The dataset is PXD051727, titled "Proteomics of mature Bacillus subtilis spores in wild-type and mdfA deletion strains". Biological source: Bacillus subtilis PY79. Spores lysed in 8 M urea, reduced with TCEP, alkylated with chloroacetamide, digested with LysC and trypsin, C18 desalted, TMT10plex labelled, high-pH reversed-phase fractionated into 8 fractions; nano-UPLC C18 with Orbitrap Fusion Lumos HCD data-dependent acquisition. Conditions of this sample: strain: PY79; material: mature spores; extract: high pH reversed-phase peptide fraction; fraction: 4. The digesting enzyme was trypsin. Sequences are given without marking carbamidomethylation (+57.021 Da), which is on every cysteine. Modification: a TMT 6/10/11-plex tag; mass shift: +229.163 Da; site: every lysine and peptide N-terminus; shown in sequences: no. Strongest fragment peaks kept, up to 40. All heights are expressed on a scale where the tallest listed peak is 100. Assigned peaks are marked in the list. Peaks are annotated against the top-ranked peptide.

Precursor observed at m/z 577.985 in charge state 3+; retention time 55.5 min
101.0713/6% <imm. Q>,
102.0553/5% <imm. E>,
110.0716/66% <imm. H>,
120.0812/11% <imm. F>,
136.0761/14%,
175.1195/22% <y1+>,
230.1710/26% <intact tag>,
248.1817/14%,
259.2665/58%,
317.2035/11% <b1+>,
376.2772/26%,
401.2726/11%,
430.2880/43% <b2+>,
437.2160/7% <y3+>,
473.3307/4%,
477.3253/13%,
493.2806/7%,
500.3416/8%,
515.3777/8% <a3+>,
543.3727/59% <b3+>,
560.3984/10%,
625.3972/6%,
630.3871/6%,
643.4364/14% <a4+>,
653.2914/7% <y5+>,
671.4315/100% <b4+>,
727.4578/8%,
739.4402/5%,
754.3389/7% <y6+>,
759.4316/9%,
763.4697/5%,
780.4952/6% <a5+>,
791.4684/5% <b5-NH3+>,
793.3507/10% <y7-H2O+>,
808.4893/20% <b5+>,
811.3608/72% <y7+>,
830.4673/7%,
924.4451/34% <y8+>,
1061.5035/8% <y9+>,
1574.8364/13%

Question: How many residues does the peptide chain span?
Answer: Residue count: 13.

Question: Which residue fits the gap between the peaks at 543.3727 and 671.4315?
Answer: gap=128.0588; residue=glutamine (Q); residue mass=128.0586

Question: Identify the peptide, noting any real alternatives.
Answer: SLIQHLGTSEFDR, probability 0.90

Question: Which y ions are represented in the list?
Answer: y1, y3, y5, y6, y7, y8 and y9.

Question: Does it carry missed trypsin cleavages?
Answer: The peptide contains none.